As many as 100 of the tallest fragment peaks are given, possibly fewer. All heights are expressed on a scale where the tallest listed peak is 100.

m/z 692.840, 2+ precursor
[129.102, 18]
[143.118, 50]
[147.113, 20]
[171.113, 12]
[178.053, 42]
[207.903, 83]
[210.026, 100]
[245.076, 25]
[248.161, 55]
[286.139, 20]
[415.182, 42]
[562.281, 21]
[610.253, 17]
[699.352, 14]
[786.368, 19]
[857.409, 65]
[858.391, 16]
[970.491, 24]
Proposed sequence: GLDEIASHAQDTK (prob. 99%)
Formula: C57H93N17O23
Calculated monoisotopic mass: 1383.6630 Da
Bond coverage: 8 of 12
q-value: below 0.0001
Protein: Transcription-repair-coupling factor (mfd, A0A9R0P5Z1)
Location: 341-353
Protein's organism: Amycolatopsis mediterranei
Residues whose order the peaks leave open: G1-L2, S7-H8, A9-D11
Peak assignments:
- y_1, 147.11
- y_2, 248.16
- y_5, 562.28
- y_7, 786.37
- y_8, 857.41
- y_9, 970.49
- b_2, 171.11
- b_3, 286.14
- b_4, 415.18
- y_1-H2O, 129.10
- a_2, 143.12
- DE internal, 245.08

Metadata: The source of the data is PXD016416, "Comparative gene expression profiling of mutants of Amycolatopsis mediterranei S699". Taxonomy: Amycolatopsis mediterranei S699. Peptides were generated by digestion with trypsin. Run on Q Exactive.